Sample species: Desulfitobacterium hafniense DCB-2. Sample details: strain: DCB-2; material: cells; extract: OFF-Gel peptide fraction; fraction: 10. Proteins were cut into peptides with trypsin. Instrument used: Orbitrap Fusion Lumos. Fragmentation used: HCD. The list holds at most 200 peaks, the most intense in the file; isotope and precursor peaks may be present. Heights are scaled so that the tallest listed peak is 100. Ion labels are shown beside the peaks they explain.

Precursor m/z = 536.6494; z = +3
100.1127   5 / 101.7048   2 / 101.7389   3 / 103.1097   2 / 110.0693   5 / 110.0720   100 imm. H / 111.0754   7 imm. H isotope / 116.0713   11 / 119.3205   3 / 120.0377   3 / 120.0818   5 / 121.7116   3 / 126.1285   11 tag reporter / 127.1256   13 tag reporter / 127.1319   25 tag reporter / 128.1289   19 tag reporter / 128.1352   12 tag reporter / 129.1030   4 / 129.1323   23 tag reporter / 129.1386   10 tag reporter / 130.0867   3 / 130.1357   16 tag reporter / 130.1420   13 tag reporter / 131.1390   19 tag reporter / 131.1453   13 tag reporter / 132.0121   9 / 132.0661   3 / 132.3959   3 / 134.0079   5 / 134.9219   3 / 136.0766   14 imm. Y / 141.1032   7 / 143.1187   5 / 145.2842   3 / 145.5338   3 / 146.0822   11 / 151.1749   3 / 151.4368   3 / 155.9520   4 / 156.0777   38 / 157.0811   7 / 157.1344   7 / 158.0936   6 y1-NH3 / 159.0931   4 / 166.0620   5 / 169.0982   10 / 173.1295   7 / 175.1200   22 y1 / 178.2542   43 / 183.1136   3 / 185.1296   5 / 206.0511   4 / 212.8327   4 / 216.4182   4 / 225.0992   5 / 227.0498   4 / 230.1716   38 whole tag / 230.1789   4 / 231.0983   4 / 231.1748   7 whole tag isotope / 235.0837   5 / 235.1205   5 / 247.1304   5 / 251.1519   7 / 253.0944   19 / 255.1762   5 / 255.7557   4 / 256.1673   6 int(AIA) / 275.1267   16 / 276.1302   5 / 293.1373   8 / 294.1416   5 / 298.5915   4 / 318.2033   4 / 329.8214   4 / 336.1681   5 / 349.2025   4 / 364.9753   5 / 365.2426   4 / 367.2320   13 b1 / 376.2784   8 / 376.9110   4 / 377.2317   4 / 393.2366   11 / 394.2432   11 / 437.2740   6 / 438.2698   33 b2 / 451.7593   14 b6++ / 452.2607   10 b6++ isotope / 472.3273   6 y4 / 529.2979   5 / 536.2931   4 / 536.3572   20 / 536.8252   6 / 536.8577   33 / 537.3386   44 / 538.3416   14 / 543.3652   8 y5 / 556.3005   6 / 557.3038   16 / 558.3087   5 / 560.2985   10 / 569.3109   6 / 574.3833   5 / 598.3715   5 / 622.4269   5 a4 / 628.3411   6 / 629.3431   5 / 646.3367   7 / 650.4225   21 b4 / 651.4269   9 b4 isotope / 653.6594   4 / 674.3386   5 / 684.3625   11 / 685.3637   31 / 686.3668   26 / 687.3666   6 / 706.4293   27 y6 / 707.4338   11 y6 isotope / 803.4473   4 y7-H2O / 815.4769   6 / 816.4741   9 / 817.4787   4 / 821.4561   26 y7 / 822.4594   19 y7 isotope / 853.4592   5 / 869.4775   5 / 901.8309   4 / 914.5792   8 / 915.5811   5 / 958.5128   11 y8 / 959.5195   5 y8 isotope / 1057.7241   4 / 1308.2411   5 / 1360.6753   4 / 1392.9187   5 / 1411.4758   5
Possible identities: {"(tmt)-HAVLHDYAIALR": 0.99}
Chemical formula: C71[13C]4H119N20[15N]O18
Monoisotopic mass: 1606.9147 Da
Precursor error: +7.3 ppm
Bond coverage: 8 of 11
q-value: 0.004
Protein: ATP-dependent helicase/deoxyribonuclease subunit B (addB, B8FXD8)
Residues: 816-827
Taxon: Desulfitobacterium hafniense
Precursor neutral mass: 1606.926 Da
Residues the ladder does not order: V3-L4, I9-L11